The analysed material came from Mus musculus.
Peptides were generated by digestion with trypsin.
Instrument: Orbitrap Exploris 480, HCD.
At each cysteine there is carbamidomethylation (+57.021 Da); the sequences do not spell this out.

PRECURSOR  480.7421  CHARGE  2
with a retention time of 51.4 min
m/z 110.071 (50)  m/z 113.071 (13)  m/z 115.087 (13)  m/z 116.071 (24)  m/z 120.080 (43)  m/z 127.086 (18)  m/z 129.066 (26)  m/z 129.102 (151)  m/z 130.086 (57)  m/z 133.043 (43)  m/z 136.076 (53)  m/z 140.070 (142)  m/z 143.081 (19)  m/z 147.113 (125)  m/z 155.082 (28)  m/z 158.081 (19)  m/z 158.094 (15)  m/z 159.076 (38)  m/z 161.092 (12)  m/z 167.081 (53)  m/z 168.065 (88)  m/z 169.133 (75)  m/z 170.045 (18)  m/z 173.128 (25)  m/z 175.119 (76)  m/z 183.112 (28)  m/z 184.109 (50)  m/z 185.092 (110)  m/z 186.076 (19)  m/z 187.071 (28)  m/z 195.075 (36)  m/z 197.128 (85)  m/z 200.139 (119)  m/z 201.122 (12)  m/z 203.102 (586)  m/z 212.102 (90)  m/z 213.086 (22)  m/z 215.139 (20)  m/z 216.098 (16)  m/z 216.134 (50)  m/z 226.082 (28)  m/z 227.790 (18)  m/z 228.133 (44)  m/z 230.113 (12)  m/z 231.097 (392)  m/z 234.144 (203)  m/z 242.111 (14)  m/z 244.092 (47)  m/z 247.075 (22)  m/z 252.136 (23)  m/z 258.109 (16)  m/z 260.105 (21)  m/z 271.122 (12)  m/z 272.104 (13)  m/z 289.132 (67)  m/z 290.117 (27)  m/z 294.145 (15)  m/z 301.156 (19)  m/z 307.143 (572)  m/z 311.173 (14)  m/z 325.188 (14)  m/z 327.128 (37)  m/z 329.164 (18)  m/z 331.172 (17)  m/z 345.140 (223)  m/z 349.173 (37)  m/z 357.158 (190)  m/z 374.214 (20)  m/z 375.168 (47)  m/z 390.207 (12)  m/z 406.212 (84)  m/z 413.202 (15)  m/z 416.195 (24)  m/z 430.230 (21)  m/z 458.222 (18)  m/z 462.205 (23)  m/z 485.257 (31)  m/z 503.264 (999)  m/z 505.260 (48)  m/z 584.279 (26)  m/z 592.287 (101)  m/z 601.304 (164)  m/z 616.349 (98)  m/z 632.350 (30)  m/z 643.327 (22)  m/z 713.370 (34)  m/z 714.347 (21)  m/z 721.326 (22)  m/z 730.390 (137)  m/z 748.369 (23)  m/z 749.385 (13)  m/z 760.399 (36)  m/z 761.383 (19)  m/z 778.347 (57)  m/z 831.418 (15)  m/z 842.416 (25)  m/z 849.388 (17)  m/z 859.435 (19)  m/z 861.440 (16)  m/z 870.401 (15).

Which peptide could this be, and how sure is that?
  TENIPVCK (0.99)

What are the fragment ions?
y_1-18 = 129.10 | y_1-17 = 130.09 | imm C(cam) = 133.04 | y_1 = 147.11 | int(PV-28) = 169.13 | int(PV) = 197.13 | int(NI-28) = 200.14 | a_2 = 203.10 | b_2-18 = 213.09 | int(EN-28) = 216.10 | int(EN-18) = 226.08 | int(NI) = 228.13 | b_2 = 231.10 | int(EN) = 244.09 | y_4^2 = 252.14 | int(VC) = 260.11 | y_2-18 = 289.13 | y_2-17 = 290.12 | y_2 = 307.14 | int(NIP) = 325.19 | b_3-18 = 327.13 | b_3 = 345.14 | int(PVC) = 357.16 | y_3 = 406.21 | a_4 = 430.23 | b_4 = 458.22 | y_4-18 = 485.26 | y_4 = 503.26 | y_5 = 616.35 | y_6-17 = 713.37 | y_6 = 730.39 | y_7 = 859.44

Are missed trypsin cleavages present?
There are none.

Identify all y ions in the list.
y1, y2, y3, y4, y5, y6 and y7.